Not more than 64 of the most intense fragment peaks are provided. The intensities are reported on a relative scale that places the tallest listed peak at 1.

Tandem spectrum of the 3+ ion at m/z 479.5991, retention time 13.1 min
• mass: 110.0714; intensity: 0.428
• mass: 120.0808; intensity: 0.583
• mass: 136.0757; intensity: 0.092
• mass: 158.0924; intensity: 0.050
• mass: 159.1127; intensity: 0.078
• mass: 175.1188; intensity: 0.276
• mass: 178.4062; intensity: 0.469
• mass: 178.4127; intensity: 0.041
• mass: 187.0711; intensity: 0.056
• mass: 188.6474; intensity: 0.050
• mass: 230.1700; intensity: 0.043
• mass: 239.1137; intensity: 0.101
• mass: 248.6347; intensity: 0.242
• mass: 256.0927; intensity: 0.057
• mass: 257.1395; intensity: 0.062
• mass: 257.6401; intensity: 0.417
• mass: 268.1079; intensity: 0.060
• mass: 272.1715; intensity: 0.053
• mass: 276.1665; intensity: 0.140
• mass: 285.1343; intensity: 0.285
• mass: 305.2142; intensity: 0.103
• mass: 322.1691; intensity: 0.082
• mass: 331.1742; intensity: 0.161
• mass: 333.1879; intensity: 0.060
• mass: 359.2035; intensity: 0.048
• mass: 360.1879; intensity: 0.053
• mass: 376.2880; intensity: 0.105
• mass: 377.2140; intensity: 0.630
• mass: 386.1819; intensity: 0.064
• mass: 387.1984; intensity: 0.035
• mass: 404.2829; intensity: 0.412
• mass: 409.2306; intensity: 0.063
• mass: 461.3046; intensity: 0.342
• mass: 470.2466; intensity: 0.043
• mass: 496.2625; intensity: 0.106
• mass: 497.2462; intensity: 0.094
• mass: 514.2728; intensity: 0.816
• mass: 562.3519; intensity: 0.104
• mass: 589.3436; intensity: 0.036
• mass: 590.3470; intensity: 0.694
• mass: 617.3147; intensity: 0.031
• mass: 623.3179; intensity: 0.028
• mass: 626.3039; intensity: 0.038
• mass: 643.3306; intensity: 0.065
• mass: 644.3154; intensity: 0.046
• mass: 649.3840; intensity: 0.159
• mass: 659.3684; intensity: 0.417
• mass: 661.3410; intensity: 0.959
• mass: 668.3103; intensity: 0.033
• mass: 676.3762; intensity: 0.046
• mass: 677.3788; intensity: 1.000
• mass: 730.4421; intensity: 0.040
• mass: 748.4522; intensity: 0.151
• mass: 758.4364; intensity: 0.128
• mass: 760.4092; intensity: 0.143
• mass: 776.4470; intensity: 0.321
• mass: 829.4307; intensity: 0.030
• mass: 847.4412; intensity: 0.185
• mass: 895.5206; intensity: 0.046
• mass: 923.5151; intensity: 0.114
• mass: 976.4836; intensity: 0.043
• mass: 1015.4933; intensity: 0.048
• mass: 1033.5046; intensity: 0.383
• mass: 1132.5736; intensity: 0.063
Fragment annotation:
110.0714 H immonium
120.0808 F immonium
158.0924 y1-NH3
175.1188 y1
187.0711 internal GE
239.1137 internal HT
248.6347 y4-H2O++
257.1395 internal FH-CO
257.6401 y4++
276.1665 y2
285.1343 internal FH
305.2142 cleaved tag
322.1691 y5-H2O++
331.1742 y5++
359.2035 y3-H2O
360.1879 y3-NH3
376.2880 a1
377.2140 y3
386.1819 internal FHT
404.2829 b1
461.3046 b2
496.2625 y4-H2O
497.2462 y4-NH3
514.2728 y4
562.3519 a3
590.3470 b3
643.3306 y5-H2O
644.3154 y5-NH3
649.3840 a4
659.3684 b4-H2O
661.3410 y5
677.3788 b4
748.4522 a5
758.4364 b5-H2O
760.4092 y6
776.4470 b5
829.4307 y7-H2O
847.4412 y7
895.5206 a6
923.5151 b6
976.4836 y8
1015.4933 y9-H2O
1033.5046 y9
Putative IDs:
* (tmtpro)-VGESVFHTTR 0.99
Precursor mass error: +0.7 ppm
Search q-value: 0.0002
Protein's organism: Homo sapiens
Neutral mass: 1435.775 Da
Order not shown by the fragments: none

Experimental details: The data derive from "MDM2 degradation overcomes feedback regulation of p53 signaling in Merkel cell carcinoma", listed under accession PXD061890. The material is from Homo sapiens. Proteolysis was carried out with trypsin. These are HCD spectra acquired on Orbitrap Fusion Lumos.